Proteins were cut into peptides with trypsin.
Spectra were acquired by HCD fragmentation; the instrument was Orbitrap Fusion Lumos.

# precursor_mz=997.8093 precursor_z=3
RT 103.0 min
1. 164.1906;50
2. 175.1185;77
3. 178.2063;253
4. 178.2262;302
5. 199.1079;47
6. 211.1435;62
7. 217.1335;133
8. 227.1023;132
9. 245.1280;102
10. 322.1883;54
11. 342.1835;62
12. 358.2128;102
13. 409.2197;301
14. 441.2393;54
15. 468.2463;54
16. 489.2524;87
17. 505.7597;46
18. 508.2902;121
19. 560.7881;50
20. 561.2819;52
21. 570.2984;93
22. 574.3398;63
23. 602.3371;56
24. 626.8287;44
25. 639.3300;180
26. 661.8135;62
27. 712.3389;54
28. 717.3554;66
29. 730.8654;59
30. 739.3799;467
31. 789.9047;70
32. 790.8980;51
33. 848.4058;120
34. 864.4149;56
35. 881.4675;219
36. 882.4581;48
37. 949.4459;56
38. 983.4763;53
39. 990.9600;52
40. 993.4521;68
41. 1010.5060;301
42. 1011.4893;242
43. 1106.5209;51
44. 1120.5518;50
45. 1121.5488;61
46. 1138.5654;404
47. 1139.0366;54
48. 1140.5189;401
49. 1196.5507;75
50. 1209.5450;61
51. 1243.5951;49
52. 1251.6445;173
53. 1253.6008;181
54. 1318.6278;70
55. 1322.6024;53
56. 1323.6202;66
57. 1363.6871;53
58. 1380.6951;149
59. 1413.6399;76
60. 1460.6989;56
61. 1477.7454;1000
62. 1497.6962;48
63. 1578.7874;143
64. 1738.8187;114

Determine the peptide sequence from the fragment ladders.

Precursor at m/z 997.8093 and 3+, hence neutral mass 2990.406 Da.

The y-ion series, read from the C-terminus, with a start of 19.018 (water plus a proton):
y1 175.1185: +156.1007 = R
y2 322.1883: +147.0698 = F
y3 409.2197: +87.0314 = S
y4 508.2902: +99.0705 = V
y5 639.3300: +131.0398 = M
y? 881.4675: +242.1375 = tentatively E + L/I, or K + N, order unknown
y? 1010.5060: +129.0385 = E
y? 1138.5654: +128.0594 = Q
y? 1251.6445: +113.0791 = L/I
y? 1380.6951: +129.0506 = E
y? 1477.7454: +97.0503 = P
y? 1578.7874: +101.0420 = T
y? 1738.8187: +160.0313 = C(+57.02)
From the final y ion to the whole peptide (MH+): 1252.59 = a stretch that the mass alone does not identify

The b-ion series, read from the N-terminus, with a start of 1.007 (one proton):
b2 245.1280: +244.1207 = tentatively F + P, or L/I + M, order unknown
b3 358.2128: +113.0848 = L/I
b4 489.2524: +131.0396 = M
b5 602.3371: +113.0847 = L/I
b6 717.3554: +115.0183 = D
b7 848.4058: +131.0504 = M
b9 1140.5189: +292.1131 = tentatively E + Y, order unknown
b10 1253.6008: +113.0819 = L/I
b11 1413.6399: +160.0391 = C(+57.02)

Putting the steps together: <244.1207>LMLDM<292.1131>LC[+57.0215]TPELQE<242.1375>MVSFR. This is not a full sequence. Read L as L or I.

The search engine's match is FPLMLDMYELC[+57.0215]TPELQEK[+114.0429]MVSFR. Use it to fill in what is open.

Gap 244.1207 -> FP (244.121)
Gap 292.1131 -> YE (292.106)
Gap 242.1375 -> K[+114.0429] (242.138)
The whole peptide comes to 2990.405 Da, against 2990.406 measured.

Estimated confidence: firm, 99%
What each peak is: y1 175.1185, y2 322.1883, y3 409.2197, y4 508.2902, y5 639.3300, y6 881.4675, y6 2+ 441.2393, y7 1010.5060, y7 2+ 505.7597, y8 1138.5654, y9 1251.6445, y10 1380.6951, y11 1477.7454, y11 2+ 739.3799, y12 1578.7874, y12 2+ 789.9047, y13 1738.8187, b2 245.1280, b3 358.2128, b4 489.2524, b5 602.3371, b6 717.3554, b7 848.4058, b9 1140.5189, b10 1253.6008, b11 1413.6399, y8-H2O 1120.5518, y8-NH3 1121.5488, y8-H2O 2+ 560.7881, y8-NH3 2+ 561.2819, y10-NH3 1363.6871, y11-NH3 1460.6989, y11-NH3 2+ 730.8654, y19-NH3 2+ 1243.5951, b8-H2O 993.4521, a2 217.1335, a5 574.3398, int TP 199.1079, int PL 211.1435, int PE 227.1023, int PLM 342.1835, int PELQ 468.2463, int PLMLD 570.2984